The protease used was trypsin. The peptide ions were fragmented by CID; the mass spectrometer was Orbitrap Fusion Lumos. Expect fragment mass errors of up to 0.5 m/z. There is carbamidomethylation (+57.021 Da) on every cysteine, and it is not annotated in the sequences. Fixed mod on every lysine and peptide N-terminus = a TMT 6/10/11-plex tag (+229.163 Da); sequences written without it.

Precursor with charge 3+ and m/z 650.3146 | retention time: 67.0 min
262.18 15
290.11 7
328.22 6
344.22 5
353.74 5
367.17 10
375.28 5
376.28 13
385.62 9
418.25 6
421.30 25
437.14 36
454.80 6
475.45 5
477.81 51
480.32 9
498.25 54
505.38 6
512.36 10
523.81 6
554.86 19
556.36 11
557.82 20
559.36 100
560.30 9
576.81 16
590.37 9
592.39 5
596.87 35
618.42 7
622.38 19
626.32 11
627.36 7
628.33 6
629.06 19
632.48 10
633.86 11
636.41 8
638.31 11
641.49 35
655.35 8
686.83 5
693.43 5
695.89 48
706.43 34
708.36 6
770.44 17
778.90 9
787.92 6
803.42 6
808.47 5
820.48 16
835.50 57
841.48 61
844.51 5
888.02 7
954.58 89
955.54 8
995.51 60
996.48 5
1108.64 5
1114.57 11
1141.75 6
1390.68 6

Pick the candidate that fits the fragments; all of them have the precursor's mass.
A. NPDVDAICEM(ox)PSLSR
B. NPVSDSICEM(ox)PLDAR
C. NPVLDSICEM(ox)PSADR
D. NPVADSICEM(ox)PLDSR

The answer is A.

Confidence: 0.99
Peak identities:
  262.18 y(2) +SR
  375.28 y(3) +L
  559.36 y(5) +PS
  706.43 y(6) +M(ox)
  353.74 y(6)++
  835.50 y(7) +E
  418.25 y(7)++
  995.51 y(8) +C
  498.25 y(8)++
  1108.64 y(9) +I
  554.86 y(9)++
  590.37 y(10)++ +A
  803.42 y(14)++
  344.22 b(1) +N
  556.36 b(3) +PD
  655.35 b(4) +V
  770.44 b(5) +D
  841.48 b(6) +A
  421.30 b(6)++
  954.58 b(7) +I
  477.81 b(7)++
  1114.57 b(8) +C
  557.82 b(8)++
  622.38 b(9)++ +E
  1390.68 b(10) +M(ox)
  695.89 b(10)++
  787.92 b(12)++ +PS
  844.51 b(13)++ +L
  888.02 b(14)++ +S
  638.31 b(4)-NH3
  686.83 b(10)-H2O++
  778.90 b(12)-H2O++
  560.30 y(5) M+1
  955.54 b(7) M+1
  996.48 y(8) M+1